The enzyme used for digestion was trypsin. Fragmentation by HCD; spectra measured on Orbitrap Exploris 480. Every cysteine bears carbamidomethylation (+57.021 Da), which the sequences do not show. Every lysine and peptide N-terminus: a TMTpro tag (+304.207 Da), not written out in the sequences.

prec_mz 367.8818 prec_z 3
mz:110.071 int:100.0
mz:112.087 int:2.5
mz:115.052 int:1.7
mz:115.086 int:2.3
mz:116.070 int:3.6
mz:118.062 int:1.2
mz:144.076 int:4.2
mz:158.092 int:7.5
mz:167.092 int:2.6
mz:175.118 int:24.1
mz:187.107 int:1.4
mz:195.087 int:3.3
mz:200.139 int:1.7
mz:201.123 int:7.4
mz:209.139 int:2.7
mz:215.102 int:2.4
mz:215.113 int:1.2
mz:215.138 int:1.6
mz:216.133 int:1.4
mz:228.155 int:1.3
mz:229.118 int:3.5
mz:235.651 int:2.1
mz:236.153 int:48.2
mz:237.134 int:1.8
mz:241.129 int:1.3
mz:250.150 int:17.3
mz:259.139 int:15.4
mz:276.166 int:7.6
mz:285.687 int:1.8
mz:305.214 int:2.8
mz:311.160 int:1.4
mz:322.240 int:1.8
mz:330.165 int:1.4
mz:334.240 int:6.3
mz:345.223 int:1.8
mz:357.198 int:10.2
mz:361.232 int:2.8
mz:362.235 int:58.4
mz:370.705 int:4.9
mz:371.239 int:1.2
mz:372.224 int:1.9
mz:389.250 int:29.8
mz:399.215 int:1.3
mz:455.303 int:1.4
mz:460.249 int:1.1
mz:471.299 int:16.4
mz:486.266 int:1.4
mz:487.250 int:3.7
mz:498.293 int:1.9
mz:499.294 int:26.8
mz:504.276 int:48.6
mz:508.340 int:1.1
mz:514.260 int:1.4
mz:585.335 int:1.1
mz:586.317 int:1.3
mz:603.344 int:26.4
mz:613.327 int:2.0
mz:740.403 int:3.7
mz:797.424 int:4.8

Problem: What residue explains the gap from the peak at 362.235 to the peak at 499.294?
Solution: The interval measures 137.059 and matches histidine (H), residue mass 137.059.

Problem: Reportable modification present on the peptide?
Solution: Yes. Modification(s): deamidation on N4.

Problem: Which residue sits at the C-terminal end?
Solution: That is arginine (R).

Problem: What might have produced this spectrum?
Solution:
- GHVN[+0.9840]ITR | 99%

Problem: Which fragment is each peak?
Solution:
m/z 175.118: y1
m/z 276.166: y2
m/z 389.250: y3
m/z 504.276: y4
m/z 603.344: y5
m/z 740.403: y6
m/z 370.705: y6++
m/z 362.235: b1
m/z 499.294: b2
m/z 250.150: b2++
m/z 357.198: b4++
m/z 158.092: y1-NH3
m/z 259.139: y2-NH3
m/z 371.239: y3-H2O
m/z 372.224: y3-NH3
m/z 486.266: y4-H2O
m/z 487.250: y4-NH3
m/z 585.335: y5-H2O
m/z 586.317: y5-NH3
m/z 334.240: a1
m/z 471.299: a2
m/z 187.107: int VN[+0.9840]-CO
m/z 201.123: int N[+0.9840]I-CO
m/z 209.139: int HV-CO
m/z 215.102: int VN[+0.9840]
m/z 215.138: int IT
m/z 229.118: int N[+0.9840]I
m/z 237.134: int HV
m/z 330.165: int N[+0.9840]IT
m/z 110.071: immonium H
m/z 112.087: immonium R-NH3
m/z 305.214: tag ion

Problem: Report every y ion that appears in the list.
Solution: y1, y2, y3, y4, y5 and y6.

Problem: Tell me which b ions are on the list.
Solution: b1, b2 and b4.

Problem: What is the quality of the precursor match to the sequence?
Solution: Calculated m/z: 367.8827; error: -2.5 ppm.

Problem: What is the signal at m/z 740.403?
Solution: Peak m/z 740.403 -> y6: the last 6 residues (HVNITR), charge 1+.